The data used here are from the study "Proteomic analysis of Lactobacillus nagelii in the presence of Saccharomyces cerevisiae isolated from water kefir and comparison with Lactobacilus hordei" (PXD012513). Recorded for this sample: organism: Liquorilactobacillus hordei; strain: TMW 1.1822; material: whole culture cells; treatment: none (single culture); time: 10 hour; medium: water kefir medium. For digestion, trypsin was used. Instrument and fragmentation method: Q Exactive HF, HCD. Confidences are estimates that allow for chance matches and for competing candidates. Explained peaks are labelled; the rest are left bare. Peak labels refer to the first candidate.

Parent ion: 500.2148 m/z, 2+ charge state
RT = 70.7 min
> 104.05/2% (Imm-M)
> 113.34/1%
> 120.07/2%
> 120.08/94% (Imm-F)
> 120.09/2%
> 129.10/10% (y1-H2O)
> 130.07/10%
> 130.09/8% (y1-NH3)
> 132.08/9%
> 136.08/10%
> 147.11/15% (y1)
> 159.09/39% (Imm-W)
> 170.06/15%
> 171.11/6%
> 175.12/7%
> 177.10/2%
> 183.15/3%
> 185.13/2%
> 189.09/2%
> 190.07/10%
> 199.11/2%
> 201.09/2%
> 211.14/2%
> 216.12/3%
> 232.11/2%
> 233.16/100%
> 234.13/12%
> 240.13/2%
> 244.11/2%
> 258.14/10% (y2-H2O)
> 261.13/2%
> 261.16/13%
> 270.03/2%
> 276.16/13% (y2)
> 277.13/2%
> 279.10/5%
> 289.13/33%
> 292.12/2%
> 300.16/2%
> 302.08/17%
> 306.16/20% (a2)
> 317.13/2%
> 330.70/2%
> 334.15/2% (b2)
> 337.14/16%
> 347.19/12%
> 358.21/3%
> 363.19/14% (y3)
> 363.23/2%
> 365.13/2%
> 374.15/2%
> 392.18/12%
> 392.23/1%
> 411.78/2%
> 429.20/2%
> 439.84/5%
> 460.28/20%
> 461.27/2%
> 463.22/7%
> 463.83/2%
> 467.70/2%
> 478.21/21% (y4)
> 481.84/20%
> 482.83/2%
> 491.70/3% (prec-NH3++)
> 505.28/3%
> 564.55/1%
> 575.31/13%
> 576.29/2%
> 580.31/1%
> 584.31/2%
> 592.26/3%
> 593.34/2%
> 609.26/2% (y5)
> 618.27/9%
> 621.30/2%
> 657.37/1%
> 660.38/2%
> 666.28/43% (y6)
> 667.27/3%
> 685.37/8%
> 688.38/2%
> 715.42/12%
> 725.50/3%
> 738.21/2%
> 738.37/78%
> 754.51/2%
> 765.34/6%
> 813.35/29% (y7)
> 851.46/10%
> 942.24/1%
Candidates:
#1 WFGMDSEK 0.99
PTMs: none | Error: -1.7 ppm | Intensity explained: 36% | Cleavages seen: 7 of 7 | From protein: Alanine--tRNA ligase (alaS, A0A3Q8CX99) | Residues: 117-124 | Taxon: Liquorilactobacillus hordei | Order not fixed by the main ion series: none
Likely interfering peptide: FIYDLAEK (2+), giving b2 261.16 | y3 347.19 | y4 460.28 | y5 575.31 | y6 738.37 | y7 851.46